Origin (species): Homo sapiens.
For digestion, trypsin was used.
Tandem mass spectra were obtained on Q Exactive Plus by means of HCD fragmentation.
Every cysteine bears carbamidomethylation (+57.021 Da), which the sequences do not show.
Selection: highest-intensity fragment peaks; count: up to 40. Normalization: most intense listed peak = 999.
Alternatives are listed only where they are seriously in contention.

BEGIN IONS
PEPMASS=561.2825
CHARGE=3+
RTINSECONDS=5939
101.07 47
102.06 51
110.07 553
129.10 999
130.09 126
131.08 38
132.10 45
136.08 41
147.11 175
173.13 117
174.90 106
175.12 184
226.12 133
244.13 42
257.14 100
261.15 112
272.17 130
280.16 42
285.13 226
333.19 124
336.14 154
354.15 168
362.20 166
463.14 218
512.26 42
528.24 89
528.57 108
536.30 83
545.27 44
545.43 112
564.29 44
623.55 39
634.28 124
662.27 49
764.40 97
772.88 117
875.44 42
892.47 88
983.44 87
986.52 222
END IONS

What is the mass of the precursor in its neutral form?
Neutral mass = 3 × (m/z − 1.00728) = 1680.826 Da.

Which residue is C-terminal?
Lysine, written K.

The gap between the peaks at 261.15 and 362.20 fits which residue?
The separation is 101.05, consistent with threonine (T) at residue mass 101.05.

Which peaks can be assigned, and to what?
147.11 [y1 +K], 261.15 [y2 +N], 131.08 [y2²⁺], 362.20 [y3 +T], 892.47 [y8], 772.88 [y13²⁺], 285.13 [b2 +HF], 662.27 [b5 +S(ph)PI], 129.10 [y1-H2O], 130.09 [y1-NH3], 244.13 [y2-NH3], 875.44 [y8-NH3], 354.15 [b3-H3PO4], 564.29 [b5-H3PO4], 257.14 [a2], 101.07 [imm(Q)], 110.07 [imm(H)]

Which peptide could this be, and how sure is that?
HFS(ph)PIKQSTTLTNK (confident)

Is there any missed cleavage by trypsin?
No cut occurred after K6, so the count is 1.

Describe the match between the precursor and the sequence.
Theory gives m/z 561.2818; the error is then +1.2 ppm.